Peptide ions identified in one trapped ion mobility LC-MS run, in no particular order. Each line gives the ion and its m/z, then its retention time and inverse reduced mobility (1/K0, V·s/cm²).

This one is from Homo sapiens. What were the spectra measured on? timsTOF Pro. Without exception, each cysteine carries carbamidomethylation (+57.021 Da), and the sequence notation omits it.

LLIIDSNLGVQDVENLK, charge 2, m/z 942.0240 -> 1/K0 1.154, RT 84.3 min
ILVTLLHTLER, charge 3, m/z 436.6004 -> 1/K0 0.790, RT 66.8 min
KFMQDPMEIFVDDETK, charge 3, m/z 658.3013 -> 1/K0 0.882, RT 76.1 min
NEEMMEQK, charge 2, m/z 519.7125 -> 1/K0 0.871, RT 16.9 min
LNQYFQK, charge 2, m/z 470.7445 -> 1/K0 0.811, RT 28.5 min
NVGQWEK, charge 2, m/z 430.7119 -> 1/K0 0.779, RT 21.1 min
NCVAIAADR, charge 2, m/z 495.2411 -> 1/K0 0.836, RT 25.0 min
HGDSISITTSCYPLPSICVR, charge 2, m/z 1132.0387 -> 1/K0 1.244, RT 71.5 min
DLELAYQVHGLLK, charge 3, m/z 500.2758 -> 1/K0 0.816, RT 70.8 min
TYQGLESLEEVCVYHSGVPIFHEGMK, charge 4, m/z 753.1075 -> 1/K0 0.976, RT 77.1 min
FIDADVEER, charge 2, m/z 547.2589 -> 1/K0 0.905, RT 39.1 min
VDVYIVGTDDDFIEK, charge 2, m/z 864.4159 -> 1/K0 1.111, RT 73.6 min
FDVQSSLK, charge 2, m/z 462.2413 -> 1/K0 0.838, RT 39.9 min
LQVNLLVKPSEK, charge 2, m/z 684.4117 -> 1/K0 1.020, RT 48.7 min
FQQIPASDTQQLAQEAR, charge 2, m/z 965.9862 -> 1/K0 1.147, RT 50.6 min
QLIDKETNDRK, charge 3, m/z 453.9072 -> 1/K0 0.760, RT 12.9 min
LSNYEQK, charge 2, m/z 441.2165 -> 1/K0 0.796, RT 6.7 min
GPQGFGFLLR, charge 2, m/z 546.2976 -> 1/K0 0.872, RT 70.8 min
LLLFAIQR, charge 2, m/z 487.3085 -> 1/K0 0.857, RT 71.4 min
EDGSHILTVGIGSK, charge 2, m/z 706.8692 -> 1/K0 0.988, RT 45.4 min
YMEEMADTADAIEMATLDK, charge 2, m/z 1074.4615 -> 1/K0 1.249, RT 83.9 min
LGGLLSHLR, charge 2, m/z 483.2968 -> 1/K0 0.857, RT 43.6 min
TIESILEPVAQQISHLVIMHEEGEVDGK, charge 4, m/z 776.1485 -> 1/K0 0.990, RT 104.0 min
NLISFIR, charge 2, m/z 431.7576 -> 1/K0 0.802, RT 72.9 min
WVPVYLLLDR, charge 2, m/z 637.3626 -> 1/K0 0.943, RT 91.7 min
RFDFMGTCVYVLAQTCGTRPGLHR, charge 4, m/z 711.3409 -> 1/K0 0.917, RT 68.2 min
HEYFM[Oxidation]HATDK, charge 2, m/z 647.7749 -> 1/K0 0.925, RT 14.7 min
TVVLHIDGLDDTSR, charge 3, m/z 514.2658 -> 1/K0 0.797, RT 54.9 min
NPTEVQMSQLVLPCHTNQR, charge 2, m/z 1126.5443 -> 1/K0 1.299, RT 55.0 min
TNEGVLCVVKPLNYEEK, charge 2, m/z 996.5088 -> 1/K0 1.172, RT 57.6 min
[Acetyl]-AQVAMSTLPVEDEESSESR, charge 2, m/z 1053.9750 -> 1/K0 1.204, RT 71.5 min
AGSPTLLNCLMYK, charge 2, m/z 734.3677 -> 1/K0 1.010, RT 69.6 min
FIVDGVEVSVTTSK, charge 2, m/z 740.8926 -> 1/K0 1.012, RT 66.9 min
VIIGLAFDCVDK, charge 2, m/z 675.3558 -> 1/K0 0.992, RT 73.0 min
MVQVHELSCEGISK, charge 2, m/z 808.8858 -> 1/K0 1.062, RT 39.9 min
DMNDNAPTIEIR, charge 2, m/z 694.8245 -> 1/K0 0.937, RT 50.7 min
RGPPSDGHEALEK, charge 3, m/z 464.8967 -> 1/K0 0.801, RT 15.7 min
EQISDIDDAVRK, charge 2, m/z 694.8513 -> 1/K0 0.973, RT 36.8 min
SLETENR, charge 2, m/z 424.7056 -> 1/K0 0.773, RT 3.4 min
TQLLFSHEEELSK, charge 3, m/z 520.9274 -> 1/K0 0.806, RT 46.4 min
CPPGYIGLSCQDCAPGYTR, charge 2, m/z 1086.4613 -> 1/K0 1.196, RT 53.3 min
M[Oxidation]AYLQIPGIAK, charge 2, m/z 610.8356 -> 1/K0 0.935, RT 63.9 min
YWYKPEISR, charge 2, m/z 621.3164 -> 1/K0 0.972, RT 39.8 min
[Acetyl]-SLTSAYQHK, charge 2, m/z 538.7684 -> 1/K0 0.883, RT 31.6 min
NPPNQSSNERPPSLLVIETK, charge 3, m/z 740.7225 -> 1/K0 0.943, RT 52.1 min
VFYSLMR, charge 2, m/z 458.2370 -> 1/K0 0.827, RT 51.8 min
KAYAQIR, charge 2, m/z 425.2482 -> 1/K0 0.821, RT 4.7 min
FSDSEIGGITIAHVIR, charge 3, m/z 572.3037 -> 1/K0 0.909, RT 66.9 min
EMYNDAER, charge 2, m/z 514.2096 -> 1/K0 0.889, RT 19.8 min
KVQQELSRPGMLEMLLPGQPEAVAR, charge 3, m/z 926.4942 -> 1/K0 1.051, RT 71.4 min
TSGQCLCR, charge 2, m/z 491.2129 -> 1/K0 0.817, RT 8.5 min
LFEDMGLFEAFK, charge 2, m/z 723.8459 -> 1/K0 1.002, RT 96.8 min
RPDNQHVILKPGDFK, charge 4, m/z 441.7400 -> 1/K0 0.840, RT 31.2 min
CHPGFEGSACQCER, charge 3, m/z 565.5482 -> 1/K0 0.781, RT 21.2 min
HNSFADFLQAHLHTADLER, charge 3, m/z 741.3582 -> 1/K0 0.968, RT 69.2 min
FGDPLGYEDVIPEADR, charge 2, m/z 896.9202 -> 1/K0 1.096, RT 74.7 min
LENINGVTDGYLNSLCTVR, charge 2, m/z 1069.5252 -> 1/K0 1.224, RT 75.5 min
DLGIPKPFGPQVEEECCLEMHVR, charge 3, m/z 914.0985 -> 1/K0 1.054, RT 72.0 min
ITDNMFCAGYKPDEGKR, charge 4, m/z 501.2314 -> 1/K0 0.807, RT 38.8 min
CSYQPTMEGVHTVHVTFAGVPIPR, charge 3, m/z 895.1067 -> 1/K0 0.992, RT 68.0 min